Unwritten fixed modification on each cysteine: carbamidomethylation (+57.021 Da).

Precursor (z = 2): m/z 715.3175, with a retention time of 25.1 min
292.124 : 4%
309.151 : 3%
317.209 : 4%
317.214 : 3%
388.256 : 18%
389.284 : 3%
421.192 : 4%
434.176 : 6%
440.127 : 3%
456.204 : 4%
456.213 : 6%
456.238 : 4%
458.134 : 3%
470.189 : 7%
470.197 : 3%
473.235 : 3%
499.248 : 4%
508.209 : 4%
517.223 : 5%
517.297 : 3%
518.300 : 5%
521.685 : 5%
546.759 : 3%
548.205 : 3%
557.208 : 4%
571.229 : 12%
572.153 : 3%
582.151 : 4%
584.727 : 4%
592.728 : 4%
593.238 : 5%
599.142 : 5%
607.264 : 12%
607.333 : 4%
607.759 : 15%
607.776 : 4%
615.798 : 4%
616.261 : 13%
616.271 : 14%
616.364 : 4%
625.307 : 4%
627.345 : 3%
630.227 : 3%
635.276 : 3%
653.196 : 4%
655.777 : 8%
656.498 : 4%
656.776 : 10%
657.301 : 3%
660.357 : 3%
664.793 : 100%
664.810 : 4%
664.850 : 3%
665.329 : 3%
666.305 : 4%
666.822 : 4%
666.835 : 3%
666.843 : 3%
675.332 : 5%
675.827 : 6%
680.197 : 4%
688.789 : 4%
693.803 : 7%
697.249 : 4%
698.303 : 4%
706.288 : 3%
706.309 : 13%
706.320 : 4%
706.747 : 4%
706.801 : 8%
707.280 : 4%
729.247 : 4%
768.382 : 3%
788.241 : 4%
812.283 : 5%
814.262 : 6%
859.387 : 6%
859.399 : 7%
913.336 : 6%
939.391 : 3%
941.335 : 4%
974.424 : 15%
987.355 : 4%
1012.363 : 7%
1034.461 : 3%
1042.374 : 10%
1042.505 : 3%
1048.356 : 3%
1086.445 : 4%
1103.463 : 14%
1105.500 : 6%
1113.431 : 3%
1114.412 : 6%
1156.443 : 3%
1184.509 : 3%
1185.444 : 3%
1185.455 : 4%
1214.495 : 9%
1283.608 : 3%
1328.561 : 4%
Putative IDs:
1. TPQEDY(+79.97)VEAAVK (99%)
Modified residues: phosphorylation on Y6; Calculated monoisotopic mass: 1428.6174 Da; Precursor error: +2.1 ppm; Cleavages seen: 9 of 11; From protein: Pre-mRNA-splicing factor ATP-dependent RNA helicase PRP16 (DHX38, Q92620); Position in protein: 718-729; Order not fixed by the main ion series: A10-K12
Annotation: 309.151 (b3-H2O), 317.214 (y3), 388.256 (y4), 421.192 (y7-H2O²⁺), 456.213 (b4), 458.134 (internal-DY(+79.97)V), 470.189 (internal-PQED), 517.297 (y5), 571.229 (b5), 607.264 (y10-H2O²⁺), 607.759 (y10-NH3²⁺), 616.261 (y10²⁺), 616.364 (y6), 655.777 (y11-H2O²⁺), 664.793 (y11²⁺), 706.309 (precursor-H2O²⁺), 706.801 (precursor-NH3²⁺), 812.283 (internal-PQEDY(+79.97)V), 814.262 (b6), 859.399 (y7), 913.336 (b7), 974.424 (y8), 1042.374 (b8), 1086.445 (y9-NH3), 1103.463 (y9), 1113.431 (b9), 1214.495 (y10-NH3), 1328.561 (y11)

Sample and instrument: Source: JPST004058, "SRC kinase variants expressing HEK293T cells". Source species: Homo sapiens. HEK293T cells expressing GFP-fused SRC kinase domain variants were compared with GFP-only control cells. Phosphopeptides were enriched and analysed by phosphoproteomics to study the effects of the variants. Experimental condition: strain: HEK293T; material: cell lysate; extract: TiO2 phosphopeptide enrichment. The digesting enzyme was trypsin.